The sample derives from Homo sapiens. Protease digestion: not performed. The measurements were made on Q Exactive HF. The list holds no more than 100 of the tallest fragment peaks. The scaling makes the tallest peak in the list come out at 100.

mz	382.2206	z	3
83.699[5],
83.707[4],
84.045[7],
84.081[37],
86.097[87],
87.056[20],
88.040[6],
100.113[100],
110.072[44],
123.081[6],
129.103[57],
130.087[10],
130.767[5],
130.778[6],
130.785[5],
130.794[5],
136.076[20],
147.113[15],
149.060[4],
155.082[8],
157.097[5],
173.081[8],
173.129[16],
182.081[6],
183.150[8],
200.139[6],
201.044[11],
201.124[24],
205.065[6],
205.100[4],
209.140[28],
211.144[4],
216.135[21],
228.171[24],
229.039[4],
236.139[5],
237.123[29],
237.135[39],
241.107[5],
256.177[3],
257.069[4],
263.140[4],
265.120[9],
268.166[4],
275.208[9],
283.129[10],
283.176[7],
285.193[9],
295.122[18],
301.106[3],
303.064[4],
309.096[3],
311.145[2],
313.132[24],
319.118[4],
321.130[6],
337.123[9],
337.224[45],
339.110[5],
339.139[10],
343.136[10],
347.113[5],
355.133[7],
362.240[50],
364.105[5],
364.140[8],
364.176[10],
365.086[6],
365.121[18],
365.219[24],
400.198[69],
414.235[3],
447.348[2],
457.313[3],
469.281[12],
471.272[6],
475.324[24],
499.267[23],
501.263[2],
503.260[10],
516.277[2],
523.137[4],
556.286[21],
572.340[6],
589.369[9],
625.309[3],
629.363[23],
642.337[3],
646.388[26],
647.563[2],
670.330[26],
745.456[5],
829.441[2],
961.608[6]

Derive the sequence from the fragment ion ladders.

The precursor m/z of 382.2206 at charge 3+ translates to a neutral mass of 1143.640 Da.

y series, read from the C-terminus, beginning at water plus a proton (19.018):
y1 147.113: +128.095 = K
y2 275.208: +128.095 = K
y3 362.240: +87.032 = S
y4 475.324: +113.084 = L/I
y5 589.369: +114.045 = N
y6 646.388: +57.019 = G
y7 745.456: +99.068 = V
Spacing between the final y ion and MH+: 399.19 = a stretch of undetermined residues

b ladder as read from the N-terminus, with a proton (1.007) as the base:
b2 237.135: +236.128 = a gap that may be H + V (this step gives no order)
b3 400.198: +163.063 = Y
b4 499.267: +99.069 = V
b5 556.286: +57.019 = G
b6 670.330: +114.044 = N

These singly charged ions give only part of the sequence: <gap 236.128>YVGNLSKK. Read L as L or I.

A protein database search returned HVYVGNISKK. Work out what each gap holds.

Gap 236.128 -> HV (236.127)
Its calculated mass is 1143.640 Da, and the precursor gives 1143.640.

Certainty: 0.99
Fragment matches: 147.113 -> y1, 275.208 -> y2, 362.240 -> y3, 475.324 -> y4, 589.369 -> y5, 646.388 -> y6, 745.456 -> y7, 237.135 -> b2, 400.198 -> b3, 499.267 -> b4, 556.286 -> b5, 670.330 -> b6, 129.103 -> y1-H2O, 130.087 -> y1-NH3, 457.313 -> y4-H2O, 572.340 -> y5-NH3, 629.363 -> y6-NH3, 209.140 -> a2, 471.272 -> a4, 642.337 -> a6, 157.097 -> internal-VG, 173.129 -> internal-IS-CO, 201.124 -> internal-IS, 216.135 -> internal-SK, 263.140 -> internal-VY, 84.081 -> imm K-NH3, 86.097 -> imm L/I, 87.056 -> imm N, 110.072 -> imm H, 136.076 -> imm Y